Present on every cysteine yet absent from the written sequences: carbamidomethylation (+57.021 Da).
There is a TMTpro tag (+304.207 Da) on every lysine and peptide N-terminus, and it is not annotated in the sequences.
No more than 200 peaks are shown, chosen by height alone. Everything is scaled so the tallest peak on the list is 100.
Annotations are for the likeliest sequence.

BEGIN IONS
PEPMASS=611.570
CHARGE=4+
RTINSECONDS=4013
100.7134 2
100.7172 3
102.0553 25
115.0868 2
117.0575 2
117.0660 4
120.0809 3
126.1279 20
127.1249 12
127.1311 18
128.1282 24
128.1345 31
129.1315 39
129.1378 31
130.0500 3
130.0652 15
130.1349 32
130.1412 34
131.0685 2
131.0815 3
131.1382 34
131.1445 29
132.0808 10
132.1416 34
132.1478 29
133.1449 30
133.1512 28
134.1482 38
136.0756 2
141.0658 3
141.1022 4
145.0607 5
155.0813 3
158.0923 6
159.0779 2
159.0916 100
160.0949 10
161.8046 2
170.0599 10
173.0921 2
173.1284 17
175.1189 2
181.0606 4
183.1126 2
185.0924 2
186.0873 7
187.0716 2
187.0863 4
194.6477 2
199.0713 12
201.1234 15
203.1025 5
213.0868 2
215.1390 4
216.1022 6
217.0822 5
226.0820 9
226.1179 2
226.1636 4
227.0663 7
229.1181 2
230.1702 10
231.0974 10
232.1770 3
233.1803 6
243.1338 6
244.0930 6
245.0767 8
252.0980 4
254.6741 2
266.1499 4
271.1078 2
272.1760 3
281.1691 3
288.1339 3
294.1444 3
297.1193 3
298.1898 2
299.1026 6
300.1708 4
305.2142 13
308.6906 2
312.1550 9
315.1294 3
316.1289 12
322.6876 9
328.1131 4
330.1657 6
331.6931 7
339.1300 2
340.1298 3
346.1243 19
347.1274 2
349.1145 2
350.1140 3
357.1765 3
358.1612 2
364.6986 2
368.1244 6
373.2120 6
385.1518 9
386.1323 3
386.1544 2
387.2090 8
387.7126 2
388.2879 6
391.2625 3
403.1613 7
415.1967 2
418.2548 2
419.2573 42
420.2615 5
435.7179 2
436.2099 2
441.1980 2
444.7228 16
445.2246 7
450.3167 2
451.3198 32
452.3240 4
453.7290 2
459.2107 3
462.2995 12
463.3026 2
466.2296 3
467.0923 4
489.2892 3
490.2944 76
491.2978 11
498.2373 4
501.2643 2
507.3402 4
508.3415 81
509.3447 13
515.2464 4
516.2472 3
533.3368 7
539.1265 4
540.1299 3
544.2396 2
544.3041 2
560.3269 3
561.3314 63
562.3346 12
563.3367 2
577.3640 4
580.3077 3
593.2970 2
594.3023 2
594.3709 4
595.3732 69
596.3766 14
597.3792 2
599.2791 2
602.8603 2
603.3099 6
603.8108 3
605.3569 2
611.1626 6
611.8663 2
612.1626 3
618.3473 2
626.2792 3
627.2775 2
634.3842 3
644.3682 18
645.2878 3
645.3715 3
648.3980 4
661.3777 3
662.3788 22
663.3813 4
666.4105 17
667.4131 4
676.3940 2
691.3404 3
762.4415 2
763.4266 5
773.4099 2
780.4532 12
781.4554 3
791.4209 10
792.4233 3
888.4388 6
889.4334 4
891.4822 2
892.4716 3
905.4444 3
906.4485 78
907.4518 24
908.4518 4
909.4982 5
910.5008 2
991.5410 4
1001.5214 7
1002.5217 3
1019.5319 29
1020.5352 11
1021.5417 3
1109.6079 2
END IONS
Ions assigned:
y1	451.32
y1 2+	226.16
y2	508.34
y2 2+	254.67
y3	595.37
y3 2+	298.19
y4	666.41
y5	780.45
y6	909.50
y8	1109.61
b1	419.26
b2	490.29
b3	561.33
b4	662.38
b5	791.42
b6	906.45
b7	1019.53
y3-H2O	577.36
y4-H2O	648.40
y5-H2O	762.44
y5-NH3	763.43
y6-H2O	891.48
y6-NH3	892.47
b3-NH3	544.30
b4-H2O	644.37
b5-H2O	773.41
b6-H2O	888.44
b7-H2O	1001.52
a1	391.26
a2	462.30
a3	533.34
a4	634.38
a7	991.54
int(SG-CO)	117.07
int(AS-CO)	131.08
int(AS-H2O)	141.07
int(SG)	145.06
int(AT-H2O)	155.08
int(NA-CO)	158.09
int(AS)	159.08
int(AT)	173.09
int(SL-CO)	173.13
int(SL-H2O)	183.11
int(NA)	186.09
int(ES-H2O)	199.07
int(SL)	201.12
int(TE-CO)	203.10
int(TE-H2O)	213.09
int(LE-CO)	215.14
int(ES)	217.08
int(EN-H2O)	226.08
int(ED-H2O)	227.07
int(DL)	229.12
int(TE)	231.10
int(LE)	243.13
int(EN)	244.09
int(ED)	245.08
int(LW-CO)	272.18
int(WE-CO)	288.13
int(ENA-H2O)	297.12
int(LW)	300.17
int(ESL-H2O)	312.16
int(ENA)	315.13
int(WE)	316.13
int(TED-H2O)	328.11
int(ESL)	330.17
int(TED)	346.12
int(LEN)	357.18
int(EDL)	358.16
int(WES-H2O)	385.15
int(WES)	403.16
int(DLW)	415.20
int(TEDL)	459.21
int(LWES)	516.25
int(EDLW)	544.24
immonium E	102.06
immonium W	159.09
tag ion	305.21
tag reporter	126.13
tag reporter	127.12
tag reporter	127.13
tag reporter	128.13
tag reporter	128.13
tag reporter	129.13
tag reporter	129.14
tag reporter	130.13
tag reporter	130.14
tag reporter	131.14
tag reporter	131.14
tag reporter	132.14
tag reporter	132.15
tag reporter	133.14
tag reporter	133.15
tag reporter	134.15
immonium W isotope	160.09
int(TED) isotope	347.13
int(WES-H2O) isotope	386.15
b1 isotope	420.26
y1 isotope	452.32
a2 isotope	463.30
b2 isotope	491.30
y2 isotope	509.34
b3 isotope	562.33
b3 2nd isotope	563.34
y3 isotope	596.38
y3 2nd isotope	597.38
b4-H2O isotope	645.37
b4 isotope	663.38
y4 isotope	667.41
y5 isotope	781.46
b5 isotope	792.42
b6 isotope	907.45
b6 2nd isotope	908.45
y6 isotope	910.50
b7-H2O isotope	1002.52
b7 isotope	1020.54
b7 2nd isotope	1021.54
Likeliest peptide: NAATEDLWESLENASGK, 99%
Intensity explained: 84% | Backbone bonds with an ion: 14 of 16 | Measured neutral mass: 2442.251 Da | Order taken from the database: W8-E9, S10-L11

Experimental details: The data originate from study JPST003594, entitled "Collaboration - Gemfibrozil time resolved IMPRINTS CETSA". Derived from Homo sapiens. Conditions of this sample: strain: PC3; fraction: 8. The proteins were cleaved with trypsin. The instrument in this experiment was Q Exactive; ions were fragmented by HCD.